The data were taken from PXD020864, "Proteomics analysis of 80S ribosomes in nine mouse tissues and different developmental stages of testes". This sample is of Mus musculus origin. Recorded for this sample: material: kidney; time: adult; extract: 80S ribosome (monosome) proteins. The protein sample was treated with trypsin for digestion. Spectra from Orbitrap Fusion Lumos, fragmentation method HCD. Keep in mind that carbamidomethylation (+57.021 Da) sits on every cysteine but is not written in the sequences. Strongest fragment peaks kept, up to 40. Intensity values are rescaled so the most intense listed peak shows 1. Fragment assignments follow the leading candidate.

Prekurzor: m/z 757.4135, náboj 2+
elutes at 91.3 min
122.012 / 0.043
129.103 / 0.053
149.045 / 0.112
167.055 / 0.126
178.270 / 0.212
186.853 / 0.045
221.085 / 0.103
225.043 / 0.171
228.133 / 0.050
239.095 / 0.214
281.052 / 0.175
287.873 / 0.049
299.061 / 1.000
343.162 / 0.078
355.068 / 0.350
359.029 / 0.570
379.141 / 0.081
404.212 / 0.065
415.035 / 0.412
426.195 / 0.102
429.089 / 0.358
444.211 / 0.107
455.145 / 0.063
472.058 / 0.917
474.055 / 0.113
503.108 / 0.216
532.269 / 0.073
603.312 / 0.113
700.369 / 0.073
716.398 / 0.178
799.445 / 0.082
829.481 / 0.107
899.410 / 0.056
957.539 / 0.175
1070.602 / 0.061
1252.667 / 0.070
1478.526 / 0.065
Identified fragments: y4 at 404.212 | y5 +Q at 532.269 | y6 +A at 603.312 | y7 +L at 716.398 | y8 +I at 829.481 | y9 +Q at 957.539 | b2 +[Carbamyl]-LA at 228.133 | b3 +D at 343.162 | b4 +T at 444.211 | b4-H2O at 426.195 | a1 at 129.103
First choice: [Carbamyl]-LADTLQILAQEGAK, probability 0.85 or something else, probability 0.15
Modifications: carbamylation on the N-terminus | Elemental formula: C65H112N18O23 | Calculated monoisotopic mass: 1512.8148 Da | Mass error: -1.5 ppm | Source protein: Glutathione hydrolase 1 proenzyme (Ggt1, Q60928) | Taxon: Mus musculus | Measured neutral mass: 1512.812 Da | Residues whose order the peaks leave open: L1-A2, E11-K14